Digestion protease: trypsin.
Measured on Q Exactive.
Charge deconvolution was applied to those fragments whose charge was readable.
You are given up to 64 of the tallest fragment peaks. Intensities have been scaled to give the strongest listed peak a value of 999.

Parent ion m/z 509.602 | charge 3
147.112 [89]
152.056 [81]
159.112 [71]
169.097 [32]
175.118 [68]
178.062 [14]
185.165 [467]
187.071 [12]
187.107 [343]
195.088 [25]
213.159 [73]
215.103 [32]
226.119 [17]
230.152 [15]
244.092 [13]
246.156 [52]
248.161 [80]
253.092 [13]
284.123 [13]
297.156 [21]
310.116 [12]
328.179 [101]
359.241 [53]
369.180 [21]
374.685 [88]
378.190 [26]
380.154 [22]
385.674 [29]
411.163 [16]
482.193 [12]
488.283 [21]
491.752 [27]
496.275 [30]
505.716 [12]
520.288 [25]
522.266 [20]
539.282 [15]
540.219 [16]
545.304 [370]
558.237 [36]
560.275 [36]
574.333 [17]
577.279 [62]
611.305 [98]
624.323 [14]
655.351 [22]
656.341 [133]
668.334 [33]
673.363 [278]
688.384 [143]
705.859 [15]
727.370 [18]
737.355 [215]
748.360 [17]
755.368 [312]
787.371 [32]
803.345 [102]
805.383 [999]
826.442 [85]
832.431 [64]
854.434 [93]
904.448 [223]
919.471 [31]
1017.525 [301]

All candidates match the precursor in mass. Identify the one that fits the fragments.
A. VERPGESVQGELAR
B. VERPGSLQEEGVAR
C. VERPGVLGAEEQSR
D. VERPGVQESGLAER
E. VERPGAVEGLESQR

Answer A: VERPGESVQGELAR.

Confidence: firm
Fragment annotation:
175.118 y1+
246.156 y2+
284.123 int. PGE
328.179 y6-H2O++
359.241 y3+
369.180 b7-H2O++
378.190 b7++
488.283 y4+
491.752 b9++
522.266 b5-NH3+
545.304 y5+
655.351 y6-H2O+
656.341 y6-NH3+
668.334 b6+
673.363 y6+
705.859 y13-NH3++
727.370 a7+
737.355 b7-H2O+
755.368 b7+
826.442 a8+
854.434 b8+